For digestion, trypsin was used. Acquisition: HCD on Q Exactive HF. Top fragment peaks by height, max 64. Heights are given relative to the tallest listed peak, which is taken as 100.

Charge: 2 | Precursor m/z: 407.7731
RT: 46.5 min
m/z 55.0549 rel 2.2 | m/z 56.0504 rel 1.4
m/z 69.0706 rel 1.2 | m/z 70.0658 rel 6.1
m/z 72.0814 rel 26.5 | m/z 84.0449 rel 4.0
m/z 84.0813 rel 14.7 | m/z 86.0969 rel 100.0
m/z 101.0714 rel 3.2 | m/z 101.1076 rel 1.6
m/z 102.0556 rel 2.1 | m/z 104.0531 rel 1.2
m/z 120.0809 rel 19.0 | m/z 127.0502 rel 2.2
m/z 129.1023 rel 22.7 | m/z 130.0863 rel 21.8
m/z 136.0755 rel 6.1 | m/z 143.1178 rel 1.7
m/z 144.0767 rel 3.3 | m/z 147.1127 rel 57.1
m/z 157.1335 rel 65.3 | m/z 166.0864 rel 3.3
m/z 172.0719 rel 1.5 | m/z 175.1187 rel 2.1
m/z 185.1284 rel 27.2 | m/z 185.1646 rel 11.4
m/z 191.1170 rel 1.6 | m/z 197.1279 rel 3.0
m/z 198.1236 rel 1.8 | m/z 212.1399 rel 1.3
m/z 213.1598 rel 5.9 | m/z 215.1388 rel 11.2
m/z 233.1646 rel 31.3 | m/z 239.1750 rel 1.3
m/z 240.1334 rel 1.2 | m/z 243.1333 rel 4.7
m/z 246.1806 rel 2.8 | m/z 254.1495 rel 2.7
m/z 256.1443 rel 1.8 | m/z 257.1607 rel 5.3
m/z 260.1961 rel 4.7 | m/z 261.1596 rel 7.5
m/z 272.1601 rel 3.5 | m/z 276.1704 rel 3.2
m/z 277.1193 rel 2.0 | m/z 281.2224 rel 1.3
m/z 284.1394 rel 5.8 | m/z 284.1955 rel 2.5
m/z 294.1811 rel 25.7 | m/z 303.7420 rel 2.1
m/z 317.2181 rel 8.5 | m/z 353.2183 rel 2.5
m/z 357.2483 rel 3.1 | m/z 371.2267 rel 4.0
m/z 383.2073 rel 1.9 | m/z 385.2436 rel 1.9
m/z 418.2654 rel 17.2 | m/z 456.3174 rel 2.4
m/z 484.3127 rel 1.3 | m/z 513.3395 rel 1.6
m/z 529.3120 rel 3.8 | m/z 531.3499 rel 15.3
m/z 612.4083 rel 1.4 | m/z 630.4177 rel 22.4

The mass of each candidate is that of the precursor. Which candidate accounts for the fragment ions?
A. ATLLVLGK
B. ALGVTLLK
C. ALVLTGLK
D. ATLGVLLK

It is C, ALVLTGLK.

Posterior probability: 0.99
Identified fragments:
* 72.0814 = V immonium
* 84.0813 = K-NH3 immonium
* 86.0969 = L/I immonium
* 101.1076 = K immonium
* 129.1023 = y1-H2O
* 130.0863 = y1-NH3
* 147.1127 = y1
* 157.1335 = a2
* 185.1284 = b2
* 185.1646 = int LV-CO
* 197.1279 = int LT-H2O
* 213.1598 = int LV
* 215.1388 = int LT
* 254.1495 = int LTG-H2O
* 260.1961 = y2
* 272.1601 = int LTG
* 284.1955 = b3
* 317.2181 = y3
* 371.2267 = int VLTG
* 385.2436 = int LTGL
* 418.2654 = y4
* 513.3395 = y5-H2O
* 531.3499 = y5
* 612.4083 = y6-H2O
* 630.4177 = y6